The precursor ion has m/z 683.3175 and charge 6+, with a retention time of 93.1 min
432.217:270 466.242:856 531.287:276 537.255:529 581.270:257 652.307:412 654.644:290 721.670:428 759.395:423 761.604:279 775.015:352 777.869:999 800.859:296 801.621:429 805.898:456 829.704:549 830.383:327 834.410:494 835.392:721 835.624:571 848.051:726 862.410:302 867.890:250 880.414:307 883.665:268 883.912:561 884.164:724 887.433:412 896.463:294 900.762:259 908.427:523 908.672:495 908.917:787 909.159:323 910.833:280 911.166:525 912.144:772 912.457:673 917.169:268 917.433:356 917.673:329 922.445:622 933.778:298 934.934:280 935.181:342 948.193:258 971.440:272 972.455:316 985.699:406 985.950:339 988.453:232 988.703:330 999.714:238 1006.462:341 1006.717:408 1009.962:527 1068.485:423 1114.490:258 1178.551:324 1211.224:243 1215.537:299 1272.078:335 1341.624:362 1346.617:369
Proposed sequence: EYRDAQEFGADVRLM(+15.99)FSNC(+57.02)YKYNPPDHEVVAMAR, fairly confident
Modifications: oxidation on M15 and carbamidomethylation on C19
Mass error: +2.5 ppm
Explained intensity: 26%
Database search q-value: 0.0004
Protein's organism: Homo sapiens
Stretches of unproven order: E1-R3, Q6-R13, M15-F16, S17-N18, K21-D26, E28-V29, A31-R34
Labelled peaks:
777.869 → c13^2
466.242 → c3
848.051 → z21^3
834.410 → c14^2
805.898 → z14^2
721.670 → c18^3
759.395 → z7
652.307 → c5
887.433 → z15^2
775.015 → c19^3
896.463 → z8
654.644 → c16^3
531.287 → z5
432.217 → z4
581.270 → c4

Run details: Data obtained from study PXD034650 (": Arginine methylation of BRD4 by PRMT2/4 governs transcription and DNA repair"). Sample species: Homo sapiens. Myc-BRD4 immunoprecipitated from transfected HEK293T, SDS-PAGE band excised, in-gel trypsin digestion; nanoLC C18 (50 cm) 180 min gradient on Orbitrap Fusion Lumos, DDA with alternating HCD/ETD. Digestion protease: trypsin. Instrument: Orbitrap Fusion Lumos (fragmentation by ETD).